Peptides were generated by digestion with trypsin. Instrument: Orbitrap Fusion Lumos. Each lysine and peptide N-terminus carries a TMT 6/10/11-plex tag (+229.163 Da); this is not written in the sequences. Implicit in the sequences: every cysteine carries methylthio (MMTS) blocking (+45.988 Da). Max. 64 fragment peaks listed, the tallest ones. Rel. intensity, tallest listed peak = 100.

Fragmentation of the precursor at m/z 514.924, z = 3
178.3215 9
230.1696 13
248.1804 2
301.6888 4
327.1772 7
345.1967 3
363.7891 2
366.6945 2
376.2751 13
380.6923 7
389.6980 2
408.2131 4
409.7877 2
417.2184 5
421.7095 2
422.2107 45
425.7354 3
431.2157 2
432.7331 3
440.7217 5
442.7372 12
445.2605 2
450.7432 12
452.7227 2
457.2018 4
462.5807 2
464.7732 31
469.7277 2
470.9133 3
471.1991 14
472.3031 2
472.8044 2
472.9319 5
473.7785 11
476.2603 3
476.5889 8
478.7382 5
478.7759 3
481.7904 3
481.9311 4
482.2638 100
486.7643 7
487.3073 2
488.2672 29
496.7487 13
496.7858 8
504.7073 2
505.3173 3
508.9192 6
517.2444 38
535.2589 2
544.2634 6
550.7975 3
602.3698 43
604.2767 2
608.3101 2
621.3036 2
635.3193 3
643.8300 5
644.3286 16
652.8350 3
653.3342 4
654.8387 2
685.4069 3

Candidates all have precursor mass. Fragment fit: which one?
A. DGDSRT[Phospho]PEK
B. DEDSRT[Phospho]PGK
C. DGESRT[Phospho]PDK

Selected: A, DGDSRT[Phospho]PEK. Number of matched b and y ions: 9 for A, 3 for B and 2 for C.

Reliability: 99%
Annotation:
  376.28 y1 +K
  505.32 y2 +E
  602.37 y3 +P
  301.69 y3^2
  345.20 b1 +D
  517.24 b3 +GD
  604.28 b4 +S
  380.69 b5^2 +R
  471.20 b6^2 +T[Phospho]
  487.31 y2-18
  685.41 y4-98
  464.77 y6-98^2
  550.80 y8-98^2
  422.21 b6-98^2
  535.26 b8-98^2
  482.26 parent-98^3
  508.92 parent-18^3
  230.17 cleaved tag